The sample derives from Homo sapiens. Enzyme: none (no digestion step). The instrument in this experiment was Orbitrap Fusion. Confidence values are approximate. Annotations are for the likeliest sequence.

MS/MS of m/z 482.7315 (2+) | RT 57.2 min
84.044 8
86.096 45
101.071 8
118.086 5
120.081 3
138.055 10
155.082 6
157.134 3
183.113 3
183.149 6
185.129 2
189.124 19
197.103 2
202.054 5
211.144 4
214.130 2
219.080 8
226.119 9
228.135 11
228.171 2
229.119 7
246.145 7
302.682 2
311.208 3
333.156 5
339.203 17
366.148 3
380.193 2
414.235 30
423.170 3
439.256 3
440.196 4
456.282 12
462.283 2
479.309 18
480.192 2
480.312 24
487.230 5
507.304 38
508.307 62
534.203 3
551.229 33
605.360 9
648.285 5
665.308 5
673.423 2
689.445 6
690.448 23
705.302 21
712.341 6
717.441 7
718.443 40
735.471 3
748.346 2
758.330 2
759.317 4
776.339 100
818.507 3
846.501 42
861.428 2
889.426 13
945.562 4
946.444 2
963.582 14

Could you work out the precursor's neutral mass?
963.448 Da, the result of (m/z minus 1.00728) times 2.

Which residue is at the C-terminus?
Glycine, i.e. G.

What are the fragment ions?
y2 = 189.124 | y5 = 414.235 | b2 = 219.080 | b3 = 366.148 | b4 = 423.170 | b5 = 551.229 | b6 = 648.285 | b7 = 705.302 | b8 = 776.339 | b9 = 889.426 | b2-CH4SO = 155.082 | b5-CH4SO = 487.230 | b5-NH3 = 534.203 | b8-CH4SO = 712.341 | b8-H2O = 758.330 | b8-NH3 = 759.317 | a8 = 748.346 | a9 = 861.428 | int(PGA) = 226.119 | int(FGQ) = 333.156 | int(PGAL) = 339.203 | int(M[Oxidation]FGQ) = 480.192 | immonium Q-NH3 = 84.044 | immonium L/I = 86.096 | immonium Q = 101.071 | immonium F = 120.081

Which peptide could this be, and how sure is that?
AM[Oxidation]FGQPGALG (confidence 99%)

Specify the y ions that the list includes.
y2 and y5.

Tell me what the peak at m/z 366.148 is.
The peak at m/z 366.148 belongs to b3, i.e. the first 3 residues (AMF), charge 1+.

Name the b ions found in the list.
b2, b3, b4, b5, b6, b7, b8 and b9.